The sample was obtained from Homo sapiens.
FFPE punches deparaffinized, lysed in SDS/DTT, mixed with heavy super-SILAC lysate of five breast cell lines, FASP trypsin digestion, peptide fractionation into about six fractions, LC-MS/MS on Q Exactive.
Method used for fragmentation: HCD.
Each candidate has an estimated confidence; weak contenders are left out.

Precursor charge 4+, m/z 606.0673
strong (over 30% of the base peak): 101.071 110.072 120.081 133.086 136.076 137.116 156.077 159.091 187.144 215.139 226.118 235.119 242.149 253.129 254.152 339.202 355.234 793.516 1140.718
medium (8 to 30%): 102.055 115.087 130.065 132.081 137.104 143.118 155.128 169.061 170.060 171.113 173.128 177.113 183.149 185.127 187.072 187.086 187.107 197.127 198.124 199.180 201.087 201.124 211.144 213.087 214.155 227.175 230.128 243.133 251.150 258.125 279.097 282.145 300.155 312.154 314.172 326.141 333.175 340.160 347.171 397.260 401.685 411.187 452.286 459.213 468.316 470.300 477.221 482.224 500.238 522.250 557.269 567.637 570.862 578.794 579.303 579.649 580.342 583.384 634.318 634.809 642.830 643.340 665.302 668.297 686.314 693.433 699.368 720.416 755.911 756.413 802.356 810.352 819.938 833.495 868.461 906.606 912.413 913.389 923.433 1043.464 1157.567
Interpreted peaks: y1 +H = 156.077 | y2 +P = 253.129 | y3 +S = 340.160 | y4 +H = 477.221 | y6 +ST = 665.302 | y7 +H = 802.356 | y7++ = 401.685 | y9++ +LQ = 522.250 | y10++ +L = 578.794 | y11++ +Q = 642.830 | y12++ +L = 699.368 | y13++ +L = 755.911 | y14++ +Q = 819.938 | y15++ +P = 868.461 | y15+++ = 579.303 | b2 +EG = 187.072 | b3 +L = 300.155 | b5 +EA = 500.238 | b6 +W = 686.314 | y2-H2O = 235.119 | y4-H2O = 459.213 | y8-H2O = 912.413 | y8-NH3 = 913.389 | y11-NH3++ = 634.318 | b2-H2O = 169.061 | b3-H2O = 282.145 | b4-H2O = 411.187 | b5-H2O = 482.224 | b6-H2O = 668.297 | a1 = 102.055 | internal LEA = 314.172 | internal PQL = 339.202 | internal QLL = 355.234 | internal PQLL = 452.286 | internal LLQL = 468.316 | internal PQLLQ = 580.342 | internal PQLLQL = 693.433 | Q immonium = 101.071 | H immonium = 110.072 | W immonium = 159.091 | y13++ isotope = 756.413
Matches:
1. EGLEAWPQLLQLLQHSTHSPH 0.90
Modified residues: none
Elemental formula: C109H165N31O32
Error: +6.8 ppm
Matched intensity: 45%
Cleavages seen: 16 of 20
From protein: Importin-4 (IPO4, Q8TEX9)
Residues: 111-131
Organism: Homo sapiens
Neutral mass: 2420.240 Da